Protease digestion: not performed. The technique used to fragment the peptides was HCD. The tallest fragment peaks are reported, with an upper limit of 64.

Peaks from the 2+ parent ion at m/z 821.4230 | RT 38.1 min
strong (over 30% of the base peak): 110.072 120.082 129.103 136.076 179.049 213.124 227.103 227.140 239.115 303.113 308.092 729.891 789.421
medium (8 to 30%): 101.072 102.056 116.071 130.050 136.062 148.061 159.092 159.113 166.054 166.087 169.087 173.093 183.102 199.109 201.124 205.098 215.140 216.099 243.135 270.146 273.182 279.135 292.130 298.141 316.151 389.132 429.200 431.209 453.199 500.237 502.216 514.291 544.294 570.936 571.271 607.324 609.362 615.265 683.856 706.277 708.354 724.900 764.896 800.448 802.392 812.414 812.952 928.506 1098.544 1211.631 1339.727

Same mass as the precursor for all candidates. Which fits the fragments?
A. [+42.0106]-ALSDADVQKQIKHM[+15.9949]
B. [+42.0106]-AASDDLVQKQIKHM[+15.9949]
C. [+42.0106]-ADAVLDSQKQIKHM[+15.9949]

A fits best. Matches (b and y ions) = 17 for A, 12 for B and 10 for C.

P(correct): 99%
Explained peaks: 789.42 -> precursor-CH4SO++, 303.11 -> y2, 227.14 -> b2, 729.89 -> b13-H2O++, 110.07 -> imm. H, 239.12 -> y2-CH4SO, 431.21 -> y3, 708.35 -> y12++, 166.05 -> y1, 316.15 -> internal LSD, 812.41 -> precursor-H2O++, 389.13 -> internal SDAD, 607.32 -> y10++, 102.06 -> y1-CH4SO, 1339.73 -> b12, 298.14 -> internal LSD-H2O, 928.51 -> y7, 800.45 -> y6, 429.20 -> b4, 500.24 -> b5, 764.90 -> y13++, 1211.63 -> b11, 615.27 -> b6, 101.07 -> imm. Q, 1098.54 -> b10, 514.29 -> y8++, 544.29 -> y4